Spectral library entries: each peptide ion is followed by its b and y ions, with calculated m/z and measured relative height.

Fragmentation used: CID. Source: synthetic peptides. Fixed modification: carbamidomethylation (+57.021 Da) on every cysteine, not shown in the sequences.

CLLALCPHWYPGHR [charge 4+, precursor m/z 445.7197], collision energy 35
156.089(72) [y4+++],
175.119(145) [y1],
185.103(220) [y3++],
210.443(19) [y5+++],
233.630(139) [y4++],
272.470(47) [y6+++],
274.122(334) [b2],
312.178(96) [y2],
315.161(73) [y5++],
318.156(62) [y7+++],
350.507(85) [y8+++],
369.199(154) [y3],
387.206(247) [b3],
403.851(231) [y9+++],
408.201(155) [y6++],
441.545(48) [y10+++],
458.243(74) [b4],
465.224(420) [y11+++],
466.252(267) [y4],
476.730(167) [y7++],
502.919(1000) [y12+++],
525.257(482) [y8++],
540.614(42) [y13+++],
571.327(64) [b5],
576.278(112) [b9++],
605.272(418) [y9++],
629.315(334) [y5],
657.810(66) [b10++],
661.814(875) [y10++],
697.333(312) [y11++],
706.336(46) [b11++],
753.875(11) [y12++],
810.417(4) [y13++],
815.395(20) [y6],
965.470(7) [b8],
1049.506(8) [y8]

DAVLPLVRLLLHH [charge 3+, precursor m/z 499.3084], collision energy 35
147.071(1) [y2++],
156.077(70) [y1],
187.071(90) [b2],
260.156(4) [y4++],
286.140(239) [b3],
293.136(5) [y2],
394.748(30) [y6++],
399.224(140) [b4],
406.220(42) [y3],
444.282(21) [y7++],
489.311(45) [b9++],
519.304(19) [y4],
545.853(48) [b10++],
549.351(1000) [y9++],
602.395(21) [b11++],
605.893(574) [y10++],
632.388(39) [y5],
655.427(780) [y11++],
670.924(57) [b12++],
708.429(10) [b7],
864.530(5) [b8],
887.557(2) [y7],
977.614(2) [b9],
1097.694(1) [y9]

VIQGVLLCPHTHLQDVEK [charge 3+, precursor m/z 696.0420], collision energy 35
213.160(43) [b2],
276.155(8) [y2],
341.218(100) [b3],
366.200(10) [y6++],
375.224(34) [y3],
398.240(43) [b4],
434.730(6) [y7++],
485.254(15) [y8++],
490.251(27) [y4],
497.308(157) [b5],
553.783(46) [y9++],
559.313(17) [b10++],
602.309(111) [y10++],
609.837(28) [b11++],
610.392(137) [b6],
618.309(15) [y5],
678.366(226) [b12++],
682.325(259) [y11++],
723.476(109) [b7],
731.393(24) [y6],
734.908(15) [b13++],
738.867(560) [y12++],
795.409(897) [y13++],
844.943(138) [y14++],
856.451(58) [b15++],
868.452(17) [y7],
873.454(1000) [y15++],
883.507(45) [b8],
905.985(5) [b16++],
937.483(620) [y16++],
969.500(6) [y8],
970.507(21) [b17++],
980.560(11) [b9],
1106.559(2) [y9],
1117.619(10) [b10],
1203.612(6) [y10],
1218.666(3) [b11],
1363.642(2) [y11]